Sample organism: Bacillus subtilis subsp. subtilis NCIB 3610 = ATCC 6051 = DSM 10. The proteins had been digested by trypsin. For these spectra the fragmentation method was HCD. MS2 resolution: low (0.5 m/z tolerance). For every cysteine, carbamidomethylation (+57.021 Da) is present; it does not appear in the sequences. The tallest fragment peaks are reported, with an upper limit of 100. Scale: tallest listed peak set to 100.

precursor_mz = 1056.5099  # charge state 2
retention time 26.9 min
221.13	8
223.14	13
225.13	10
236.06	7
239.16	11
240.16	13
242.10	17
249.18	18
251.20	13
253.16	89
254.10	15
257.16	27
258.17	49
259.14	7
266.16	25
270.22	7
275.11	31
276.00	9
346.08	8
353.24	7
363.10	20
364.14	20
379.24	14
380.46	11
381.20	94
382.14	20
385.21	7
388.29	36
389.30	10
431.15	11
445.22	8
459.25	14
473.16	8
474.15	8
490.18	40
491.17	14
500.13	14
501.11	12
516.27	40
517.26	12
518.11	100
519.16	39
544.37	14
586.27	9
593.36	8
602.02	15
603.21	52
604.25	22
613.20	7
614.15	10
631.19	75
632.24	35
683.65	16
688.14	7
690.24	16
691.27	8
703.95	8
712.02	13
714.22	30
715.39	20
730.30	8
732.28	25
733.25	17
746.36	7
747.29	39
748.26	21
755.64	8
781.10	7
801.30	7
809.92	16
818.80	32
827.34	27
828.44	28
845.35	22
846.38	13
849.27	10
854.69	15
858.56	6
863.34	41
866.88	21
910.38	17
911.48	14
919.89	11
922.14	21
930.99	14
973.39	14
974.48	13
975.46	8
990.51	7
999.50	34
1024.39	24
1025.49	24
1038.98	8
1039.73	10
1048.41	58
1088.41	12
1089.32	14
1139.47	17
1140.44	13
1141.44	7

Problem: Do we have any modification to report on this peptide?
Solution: No.

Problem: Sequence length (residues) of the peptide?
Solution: Number of residues: 19.

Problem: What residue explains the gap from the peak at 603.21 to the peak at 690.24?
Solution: Observed 87.03, residue mass 87.03, matched to serine (S).

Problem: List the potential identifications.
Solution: DHQHITIQDNYGSSGALQK (confidence 99%)

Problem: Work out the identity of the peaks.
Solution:
y2: 275.11
y3: 388.29
y4: 459.25
y5: 516.27
y6: 603.21
y7: 690.24
y8: 747.29
y9: 910.38
y10: 1024.39
y11: 1139.47
b2: 253.16
b3: 381.20
b4: 518.11
b5: 631.19
b6: 732.28
b7: 845.35
b8: 973.39
b9: 1088.41
y6-NH3: 586.27
y8-NH3: 730.30
b2-NH3: 236.06
b3-H2O: 363.10
b3-NH3: 364.14
b4-H2O: 500.13
b5-H2O: 613.20
b5-NH3: 614.15
b6-H2O: 714.22
b7-H2O: 827.34
a2: 225.13
a3: 353.24
a4: 490.18
parent-NH3++: 1048.41
b3 isotope: 382.14
y3 isotope: 389.30
y5 isotope: 517.26
b4 isotope: 519.16
y6 isotope: 604.25
b5 isotope: 632.24
y7 isotope: 691.27
y8 isotope: 748.26
b7 isotope: 846.38
y11 isotope: 1140.44

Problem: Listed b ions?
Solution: b2, b3, b4, b5, b6, b7, b8 and b9.